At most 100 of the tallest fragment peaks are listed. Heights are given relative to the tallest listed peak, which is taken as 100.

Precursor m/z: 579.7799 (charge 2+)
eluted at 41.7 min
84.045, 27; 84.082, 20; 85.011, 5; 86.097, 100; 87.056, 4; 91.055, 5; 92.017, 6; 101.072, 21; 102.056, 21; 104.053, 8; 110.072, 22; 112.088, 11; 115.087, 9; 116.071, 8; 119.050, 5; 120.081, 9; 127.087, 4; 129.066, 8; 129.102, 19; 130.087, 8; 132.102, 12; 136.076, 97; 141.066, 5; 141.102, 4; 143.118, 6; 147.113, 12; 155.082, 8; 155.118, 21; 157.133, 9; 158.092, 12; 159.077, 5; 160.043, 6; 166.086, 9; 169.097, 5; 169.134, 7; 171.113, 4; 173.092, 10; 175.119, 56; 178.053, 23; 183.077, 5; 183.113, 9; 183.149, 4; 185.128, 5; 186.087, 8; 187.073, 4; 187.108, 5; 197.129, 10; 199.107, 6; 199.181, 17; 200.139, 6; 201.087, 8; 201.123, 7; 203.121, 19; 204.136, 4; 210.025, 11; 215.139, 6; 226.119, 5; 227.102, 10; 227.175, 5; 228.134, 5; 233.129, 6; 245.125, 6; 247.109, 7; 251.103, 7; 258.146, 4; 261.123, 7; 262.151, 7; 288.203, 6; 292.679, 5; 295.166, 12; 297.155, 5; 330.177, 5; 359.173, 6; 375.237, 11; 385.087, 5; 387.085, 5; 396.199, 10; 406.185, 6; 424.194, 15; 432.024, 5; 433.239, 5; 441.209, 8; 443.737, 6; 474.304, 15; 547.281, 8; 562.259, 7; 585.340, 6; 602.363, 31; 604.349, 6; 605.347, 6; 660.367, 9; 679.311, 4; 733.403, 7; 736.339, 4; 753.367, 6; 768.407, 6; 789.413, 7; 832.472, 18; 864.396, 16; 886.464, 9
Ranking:
1. GGATHPGTGQYL, probability 98%
Monoisotopic mass: 1157.5465 Da
Bond coverage: 7 of 11
Taxon: Mycolicibacterium smegmatis
Order not shown by the fragments: G1-A3, T4-H5, G7-T8
Fragment assignments:
84.045: Q-NH3 immonium
86.097: L/I immonium
87.056: a2+
101.072: Q immonium
110.072: H immonium
132.102: y1+
136.076: Y immonium
158.092: a3+
186.087: b3+
261.123: b6++
295.166: y2+
396.199: a5+
406.185: b5-H2O+
424.194: b5+
441.209: PGTGQ internal
679.311: b8+
736.339: b9+
864.396: b10+

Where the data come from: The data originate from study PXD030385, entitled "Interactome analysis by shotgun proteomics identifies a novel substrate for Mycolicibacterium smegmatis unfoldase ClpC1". Organism: Mycolicibacterium smegmatis MC2 155. Recorded for this sample: strain: MC2155; treatment: anti-FLAG co-immunoprecipitation. The enzyme used for digestion was trypsin. Instrument for these spectra: Q Exactive.